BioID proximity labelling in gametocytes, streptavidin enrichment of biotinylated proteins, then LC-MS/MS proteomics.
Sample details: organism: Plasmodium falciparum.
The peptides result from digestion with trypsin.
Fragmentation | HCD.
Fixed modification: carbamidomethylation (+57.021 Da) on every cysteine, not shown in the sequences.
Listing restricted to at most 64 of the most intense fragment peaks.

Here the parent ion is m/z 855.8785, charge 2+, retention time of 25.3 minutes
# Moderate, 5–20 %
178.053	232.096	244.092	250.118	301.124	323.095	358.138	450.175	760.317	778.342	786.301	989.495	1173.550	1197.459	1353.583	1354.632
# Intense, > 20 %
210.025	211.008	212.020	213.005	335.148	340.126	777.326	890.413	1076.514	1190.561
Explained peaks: y2 (335.148); y3 (450.175); y6 (777.326); y7 (890.413); y8 (989.495); y9 (1076.514); y10 (1190.561); b2 (244.092); b3 (358.138); b3-18 (340.126)
Leading candidate: ENNYNSVINNVDCR
Confidence: very high
Other candidates: none in contention
Mass error: -0.2 ppm
Matched intensity: 46%
Neutral mass: 1709.742 Da